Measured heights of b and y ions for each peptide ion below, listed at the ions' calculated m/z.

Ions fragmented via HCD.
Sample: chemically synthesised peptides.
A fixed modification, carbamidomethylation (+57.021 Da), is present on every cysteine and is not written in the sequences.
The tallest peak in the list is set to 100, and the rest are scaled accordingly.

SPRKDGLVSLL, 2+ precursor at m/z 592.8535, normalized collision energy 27
132.102	10	y1
245.186	15	y2
332.218	8	y3
377.714	4	b7²⁺
427.248	32	b8²⁺
470.764	40	b9²⁺
527.306	100	b10²⁺
549.338	2	y10²⁺
754.421	11	b7
853.489	39	b8
940.521	13	b9
1053.605	5	b10

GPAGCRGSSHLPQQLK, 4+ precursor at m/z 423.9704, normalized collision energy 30
147.113	12	y1
155.081	21	b2
226.119	18	b3
260.197	2	y2
307.187	33	y5²⁺
363.729	2	y6²⁺
388.255	7	y3
484.212	13	b10²⁺
489.921	7	y13³⁺
513.600	25	y14³⁺
516.314	6	y4
540.754	2	b11²⁺
613.367	100	y5
726.451	10	y6
743.325	1	b8
830.357	2	b9

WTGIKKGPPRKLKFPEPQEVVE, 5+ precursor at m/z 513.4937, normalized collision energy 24
148.060	53	y1
247.129	16	y2
288.134	1	b2
483.282	1	b9²⁺
586.335	1	b5
617.344	1	y16³⁺
622.037	1	b16³⁺
697.074	8	b18³⁺
740.088	83	b19³⁺
740.435	100	y19³⁺
773.111	66	b20³⁺

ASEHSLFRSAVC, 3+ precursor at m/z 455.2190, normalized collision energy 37
159.076	7	b2
179.048	100	y1
278.117	3	y2
425.178	7	b4
464.735	22	b8²⁺
508.251	26	b9²⁺
512.210	5	b5
543.770	9	b10²⁺
625.294	3	b6
739.356	3	y6
852.440	3	y7
928.464	3	b8
939.472	8	y8
1015.496	4	b9
1086.533	6	b10